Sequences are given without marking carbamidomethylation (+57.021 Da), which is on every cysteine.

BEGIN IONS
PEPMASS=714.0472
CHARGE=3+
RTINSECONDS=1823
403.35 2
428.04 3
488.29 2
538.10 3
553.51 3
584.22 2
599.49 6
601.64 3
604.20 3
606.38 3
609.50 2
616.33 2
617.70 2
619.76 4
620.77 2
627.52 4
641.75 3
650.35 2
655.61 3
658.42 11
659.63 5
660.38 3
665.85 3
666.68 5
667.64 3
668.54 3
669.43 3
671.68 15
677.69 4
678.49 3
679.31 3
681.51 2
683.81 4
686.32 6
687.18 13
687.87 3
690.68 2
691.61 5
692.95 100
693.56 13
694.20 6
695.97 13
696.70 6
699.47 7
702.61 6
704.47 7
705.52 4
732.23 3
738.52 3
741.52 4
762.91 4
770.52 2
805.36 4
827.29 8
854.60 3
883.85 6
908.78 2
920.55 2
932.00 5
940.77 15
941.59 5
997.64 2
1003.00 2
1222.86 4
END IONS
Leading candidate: M(+15.99)LNLENKTYVIM(+15.99)GIANKR
Conf.: 99%
Close rivals: none found
PTMs: oxidation on M1 and oxidation on M12
Chemical formula: C92H158N26O28S2
Error: +0.8 ppm
Matched intensity: 8%
Neutral mass: 2139.120 Da
Stretches of unproven order: M1-L2, N3-I11, G13-R18
Explained peaks: y6 at 658.42 | y7 at 805.36 | y16++ at 940.77

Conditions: The biological source of the sample is Staphylococcus aureus. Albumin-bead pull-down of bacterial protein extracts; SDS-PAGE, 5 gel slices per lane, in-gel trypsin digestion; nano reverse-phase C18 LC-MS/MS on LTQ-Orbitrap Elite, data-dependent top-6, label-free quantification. Conditions of this sample: genotype: srtA deletion; treatment: albumin bait; extract: albumin pull-down. The digestion used trypsin. Peptides were fragmented with CID and the spectra were recorded on LTQ Orbitrap Elite. MS2 resolution: low (0.5 m/z tolerance).